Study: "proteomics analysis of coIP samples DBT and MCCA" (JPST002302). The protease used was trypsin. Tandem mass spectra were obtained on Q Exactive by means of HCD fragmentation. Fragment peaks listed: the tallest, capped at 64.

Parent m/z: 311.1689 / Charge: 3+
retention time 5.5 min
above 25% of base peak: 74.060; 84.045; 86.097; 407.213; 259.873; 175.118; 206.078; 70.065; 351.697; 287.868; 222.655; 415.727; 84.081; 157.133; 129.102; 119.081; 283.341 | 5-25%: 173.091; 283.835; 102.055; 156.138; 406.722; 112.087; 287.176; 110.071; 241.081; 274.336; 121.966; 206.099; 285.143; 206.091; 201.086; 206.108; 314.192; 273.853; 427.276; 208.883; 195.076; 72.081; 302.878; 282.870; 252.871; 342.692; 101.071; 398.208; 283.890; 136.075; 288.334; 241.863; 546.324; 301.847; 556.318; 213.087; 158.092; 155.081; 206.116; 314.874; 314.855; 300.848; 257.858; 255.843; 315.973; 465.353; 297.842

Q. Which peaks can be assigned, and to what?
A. y1+ 175.118 | y3++ 222.655 | y4++ 287.176 | y5++ 351.697 | y6++ 415.727 | y1-NH3+ 158.092 | y2-NH3+ 314.192 | y3-NH3+ 427.276 | y4-NH3+ 556.318 | y5-H2O++ 342.692 | y6-H2O++ 406.722 | y6-NH3++ 407.213 | b2-NH3+ 213.087 | a1+ 74.060 | imm(E-H2O) 84.045 | imm(L/I) 86.097 | imm(Q) 101.071 | imm(E) 102.055 | imm(R-NH3) 112.087

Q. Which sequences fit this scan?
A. TQEELRR
Est. probability: 0.99

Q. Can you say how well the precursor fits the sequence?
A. The m/z calculates to 311.1700, so the error is -3.7 ppm.

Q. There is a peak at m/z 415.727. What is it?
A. The peak at m/z 415.727 is y6++: the last 6 residues (QEELRR), charge 2+.

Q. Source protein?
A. Desmoplakin (Dsp, E9Q557), residues 1662 to 1668; it is shared, with other genes numbering 1.

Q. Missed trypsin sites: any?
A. The enzyme failed to cut after R6, giving a count of 1.